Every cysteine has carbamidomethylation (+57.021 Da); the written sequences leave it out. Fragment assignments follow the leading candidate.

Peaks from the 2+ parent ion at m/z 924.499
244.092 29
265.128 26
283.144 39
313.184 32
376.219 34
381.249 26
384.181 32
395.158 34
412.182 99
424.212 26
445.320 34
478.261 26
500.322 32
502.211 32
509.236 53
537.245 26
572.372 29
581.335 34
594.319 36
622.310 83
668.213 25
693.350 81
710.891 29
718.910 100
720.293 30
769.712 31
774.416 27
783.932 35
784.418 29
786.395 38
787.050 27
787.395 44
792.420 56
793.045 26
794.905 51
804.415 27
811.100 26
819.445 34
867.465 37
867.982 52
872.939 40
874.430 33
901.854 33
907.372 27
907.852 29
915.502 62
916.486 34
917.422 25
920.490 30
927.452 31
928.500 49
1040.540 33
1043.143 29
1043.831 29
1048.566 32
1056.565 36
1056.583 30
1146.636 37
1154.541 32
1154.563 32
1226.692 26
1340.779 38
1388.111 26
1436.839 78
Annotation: y5 (572.372); y9 (1056.583); y11 +AV (1226.692); y13 +PI (1436.839); y13^2 (718.910); y16^2 +PAE (867.465); b3 +NPA (283.144); b4 +E (412.182); b5 +P (509.236); b6 +I (622.310); b7 +A (693.350); b8 +V (792.420); b9 +Q (920.490); b3-H2O (265.128); b4-NH3 (395.158); b8-H2O (774.416); precursor-H2O^2 (915.502); internal QLA (313.184); internal PIAV (381.249)
Candidate: NPAEPIAVQNNQQLALK (99%)
Modified residues: none
Elemental formula: C80H134N24O26
Calculated monoisotopic mass: 1846.9901 Da
Share of listed intensity explained: 39%
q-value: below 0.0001
Source protein: Integrator complex subunit 7 (INTS7, Q9NVH2)
Position in protein: 814-830
Protein's organism: Homo sapiens
Observed mass: 1846.983 Da
Order taken from the database: P2-A3, N10-Q12, Q13-K17

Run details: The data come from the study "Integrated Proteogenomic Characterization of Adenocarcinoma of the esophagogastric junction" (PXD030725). Taxonomy: Homo sapiens. Recorded for this sample: material: esophagogastric junction tissue. Proteins were subjected to digestion with trypsin. Acquisition instrument: autoflex.